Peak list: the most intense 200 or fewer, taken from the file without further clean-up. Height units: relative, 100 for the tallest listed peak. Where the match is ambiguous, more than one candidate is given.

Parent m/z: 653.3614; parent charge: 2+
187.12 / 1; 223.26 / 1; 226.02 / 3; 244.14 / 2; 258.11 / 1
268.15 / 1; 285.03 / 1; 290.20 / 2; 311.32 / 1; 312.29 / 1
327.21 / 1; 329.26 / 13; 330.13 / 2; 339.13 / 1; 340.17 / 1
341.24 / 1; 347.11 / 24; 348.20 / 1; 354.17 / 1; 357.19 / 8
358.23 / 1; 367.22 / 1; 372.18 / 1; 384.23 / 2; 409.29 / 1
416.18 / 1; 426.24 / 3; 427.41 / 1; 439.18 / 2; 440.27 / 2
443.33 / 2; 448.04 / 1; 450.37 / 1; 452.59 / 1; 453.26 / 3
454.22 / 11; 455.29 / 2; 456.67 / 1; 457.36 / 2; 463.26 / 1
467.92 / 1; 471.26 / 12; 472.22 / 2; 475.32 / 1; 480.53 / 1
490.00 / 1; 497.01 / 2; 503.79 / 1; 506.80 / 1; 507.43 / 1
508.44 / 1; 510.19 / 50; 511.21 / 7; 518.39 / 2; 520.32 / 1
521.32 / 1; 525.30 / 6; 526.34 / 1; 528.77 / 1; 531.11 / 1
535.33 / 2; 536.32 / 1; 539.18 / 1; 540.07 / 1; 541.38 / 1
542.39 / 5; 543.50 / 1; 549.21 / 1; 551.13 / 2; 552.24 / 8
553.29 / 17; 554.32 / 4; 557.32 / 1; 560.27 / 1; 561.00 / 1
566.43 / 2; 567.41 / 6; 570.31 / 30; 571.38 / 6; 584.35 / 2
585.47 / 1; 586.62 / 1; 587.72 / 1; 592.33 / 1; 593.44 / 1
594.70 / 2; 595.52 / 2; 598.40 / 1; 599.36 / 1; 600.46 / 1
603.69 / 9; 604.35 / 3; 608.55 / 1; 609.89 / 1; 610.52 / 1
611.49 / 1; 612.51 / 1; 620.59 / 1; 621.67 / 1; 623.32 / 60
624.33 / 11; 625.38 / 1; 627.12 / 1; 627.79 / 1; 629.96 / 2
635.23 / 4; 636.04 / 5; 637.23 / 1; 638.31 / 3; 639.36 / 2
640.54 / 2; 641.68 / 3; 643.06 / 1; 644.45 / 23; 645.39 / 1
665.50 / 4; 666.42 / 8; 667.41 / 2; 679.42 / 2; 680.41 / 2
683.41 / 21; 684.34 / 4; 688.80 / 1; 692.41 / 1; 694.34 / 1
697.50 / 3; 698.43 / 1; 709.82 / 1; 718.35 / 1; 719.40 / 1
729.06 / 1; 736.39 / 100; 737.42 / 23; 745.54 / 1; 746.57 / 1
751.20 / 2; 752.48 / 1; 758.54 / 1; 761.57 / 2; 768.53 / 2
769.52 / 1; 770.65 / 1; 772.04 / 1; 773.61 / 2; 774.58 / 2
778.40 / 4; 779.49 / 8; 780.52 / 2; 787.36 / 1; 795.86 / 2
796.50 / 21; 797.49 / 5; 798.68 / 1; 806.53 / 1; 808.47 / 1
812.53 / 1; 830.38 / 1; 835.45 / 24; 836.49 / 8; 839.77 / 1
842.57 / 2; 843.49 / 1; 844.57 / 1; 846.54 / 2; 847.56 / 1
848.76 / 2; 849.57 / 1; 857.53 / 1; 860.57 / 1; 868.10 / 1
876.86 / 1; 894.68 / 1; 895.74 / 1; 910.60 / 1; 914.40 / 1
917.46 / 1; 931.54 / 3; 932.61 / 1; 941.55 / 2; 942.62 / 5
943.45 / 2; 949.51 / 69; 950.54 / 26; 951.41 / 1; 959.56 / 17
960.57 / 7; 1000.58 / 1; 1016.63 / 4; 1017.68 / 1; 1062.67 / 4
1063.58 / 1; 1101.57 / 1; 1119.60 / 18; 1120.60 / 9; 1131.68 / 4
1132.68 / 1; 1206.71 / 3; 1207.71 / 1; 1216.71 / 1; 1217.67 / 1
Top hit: VSGINVILYGDR - 99%
Elemental formula: C58H96N16O18; Monoisotopic mass: 1304.7089 Da; Precursor error: -0.5 ppm; Explained intensity: 79%; Bond coverage: 11 of 11; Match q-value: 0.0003; Order not shown by the fragments: none
Peak assignments: y6+ = 736.39, y8+ = 949.51, y5+ = 623.32, y4+ = 510.19, b6+ = 570.31, y8+ isotope = 950.54, y3+ = 347.11, y7+ = 835.45, y6+ isotope = 737.42, precursor-H2O++ = 644.45, b8+ = 796.50, b7+ = 683.41, y10+ = 1119.60, b6-NH3+ = 553.29, b9+ = 959.56, a4+ = 329.26, b5+ = 471.26, b5-NH3+ = 454.22, y5+ isotope = 624.33, y11++ = 603.69, y10+ isotope = 1120.60, b6-H2O+ = 552.24, b7-NH3+ = 666.42, y7+ isotope = 836.49, b4+ = 357.19, b8-NH3+ = 779.49, y4+ isotope = 511.21, b9+ isotope = 960.57, b6+ isotope = 571.38, b8+ isotope = 797.49, b9-NH3+ = 942.62, b7+ isotope = 684.34, b7-H2O+ = 665.50, y9+ = 1062.67, b6-NH3+ isotope = 554.32, b10+ = 1016.63, b8-H2O+ = 778.40, b11+ = 1131.68, y11+ = 1206.71, b5-H2O+ = 453.26, b9-H2O+ = 941.55, a8+ = 768.53, y2+ = 290.20, b3+ = 244.14, b8-NH3+ isotope = 780.52, b9-NH3+ isotope = 943.45, b5-NH3+ isotope = 455.29, b7-NH3+ isotope = 667.41, b5+ isotope = 472.22, y9+ isotope = 1063.58, b4+ isotope = 358.23, b11+ isotope = 1132.68, y11+ isotope = 1207.71, b10+ isotope = 1017.68

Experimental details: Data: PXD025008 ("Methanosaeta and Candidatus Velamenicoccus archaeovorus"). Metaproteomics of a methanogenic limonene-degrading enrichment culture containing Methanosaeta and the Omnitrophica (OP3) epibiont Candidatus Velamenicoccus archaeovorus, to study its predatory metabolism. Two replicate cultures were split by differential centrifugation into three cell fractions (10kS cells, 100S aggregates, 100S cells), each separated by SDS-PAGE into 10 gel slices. Experimental condition: run type: fraction series; organism: Methanosaeta and Candidatus Velamenicoccus archaeovorus (enrichment culture); material: cells; medium: methanogenic medium with limonene as carbon source; fraction: gel slice 02. Protease: trypsin. Instrument = LTQ Orbitrap Velos; fragmentation = CID. Low-resolution MS/MS; allow 0.5 m/z on fragment masses.